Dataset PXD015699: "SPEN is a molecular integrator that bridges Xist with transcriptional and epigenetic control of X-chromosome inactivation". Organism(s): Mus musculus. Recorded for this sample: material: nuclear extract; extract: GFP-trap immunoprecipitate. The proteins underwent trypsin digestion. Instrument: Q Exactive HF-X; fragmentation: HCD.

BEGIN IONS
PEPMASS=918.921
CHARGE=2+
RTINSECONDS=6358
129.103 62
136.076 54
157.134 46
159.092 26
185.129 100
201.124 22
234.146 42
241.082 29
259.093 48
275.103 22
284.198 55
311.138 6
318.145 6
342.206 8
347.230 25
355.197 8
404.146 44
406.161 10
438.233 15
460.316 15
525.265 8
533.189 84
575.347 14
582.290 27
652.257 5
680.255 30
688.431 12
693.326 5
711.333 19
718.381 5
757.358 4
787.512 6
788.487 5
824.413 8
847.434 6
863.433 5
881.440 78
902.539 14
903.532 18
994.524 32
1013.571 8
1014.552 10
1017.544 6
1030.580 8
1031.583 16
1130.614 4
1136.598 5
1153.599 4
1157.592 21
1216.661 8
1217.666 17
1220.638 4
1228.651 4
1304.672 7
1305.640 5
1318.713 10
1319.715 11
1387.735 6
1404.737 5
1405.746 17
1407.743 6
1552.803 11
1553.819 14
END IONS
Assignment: (pyro)-QYEEFYIGLEGSFGSK (secure, 99%)
Formula: C86H117N17O28
Matched intensity: 57%
Backbone bonds with an ion: 12 of 15
Neutral mass: 1835.827 Da
Fragment assignments: 533.19 b4, 881.44 y9, 129.10 y1-H2O, 284.20 internal IGL, 136.08 Y immonium, 259.09 internal EE, 404.15 b3, 234.15 y2, 994.52 y10, 680.26 b5, 241.08 internal EE-H2O, 582.29 y6, 275.10 b2, 1157.59 y11, 711.33 y7, 438.23 y4, 406.16 internal EEF, 525.27 y5, 824.41 y8, 311.14 internal FY, 863.43 y9-H2O, 693.33 y7-H2O